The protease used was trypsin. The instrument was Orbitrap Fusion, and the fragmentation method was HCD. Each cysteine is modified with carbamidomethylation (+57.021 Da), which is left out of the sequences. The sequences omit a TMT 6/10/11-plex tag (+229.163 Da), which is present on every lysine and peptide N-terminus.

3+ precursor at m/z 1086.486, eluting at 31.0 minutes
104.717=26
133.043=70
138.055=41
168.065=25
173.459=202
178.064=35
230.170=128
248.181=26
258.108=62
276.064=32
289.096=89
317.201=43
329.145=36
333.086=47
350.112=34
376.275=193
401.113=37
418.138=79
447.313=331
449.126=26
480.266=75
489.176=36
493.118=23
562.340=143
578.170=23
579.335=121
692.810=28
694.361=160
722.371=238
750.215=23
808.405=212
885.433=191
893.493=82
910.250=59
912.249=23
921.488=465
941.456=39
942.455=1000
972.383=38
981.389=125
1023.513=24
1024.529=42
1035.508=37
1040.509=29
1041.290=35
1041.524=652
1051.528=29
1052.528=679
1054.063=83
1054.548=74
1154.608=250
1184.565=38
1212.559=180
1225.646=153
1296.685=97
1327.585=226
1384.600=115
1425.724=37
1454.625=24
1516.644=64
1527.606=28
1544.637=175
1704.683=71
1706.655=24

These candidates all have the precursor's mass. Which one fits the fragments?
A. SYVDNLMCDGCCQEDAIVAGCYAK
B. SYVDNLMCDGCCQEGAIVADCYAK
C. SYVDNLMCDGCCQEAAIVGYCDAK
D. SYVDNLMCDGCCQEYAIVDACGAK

C (SYVDNLMCDGCCQEAAIVGYCDAK). Number of matched b and y ions: 16 for A, 17 for B, 23 for C and 16 for D.

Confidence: almost certain
Ion assignments: {"imm. C(cam)": 133.043, "tag ion": 230.170, "int(QE)": 258.108, "int(CD)": 276.064, "int(CQ)": 289.096, "b1": 317.201, "int(VDN)": 329.145, "int(CDG)": 333.086, "y1": 376.275, "int(CQE)": 418.138, "y2": 447.313, "int(CCQ)": 449.126, "b2": 480.266, "int(CQEA)": 489.176, "int(CDGC)": 493.118, "y3": 562.340, "int(CCQE)": 578.170, "b3": 579.335, "b4": 694.361, "y4": 722.371, "b5": 808.405, "y5": 885.433, "a6": 893.493, "b6": 921.488, "y6": 942.455, "y7-H2O": 1023.513, "a7": 1024.529, "b7-NH3": 1035.508, "y7": 1041.524, "b7": 1052.528, "y8": 1154.608, "a8": 1184.565, "b8": 1212.559, "y9": 1225.646, "y10": 1296.685, "b9": 1327.585, "b10": 1384.600, "y11": 1425.724, "a11": 1516.644, "b11-NH3": 1527.606, "b11": 1544.637, "b12": 1704.683}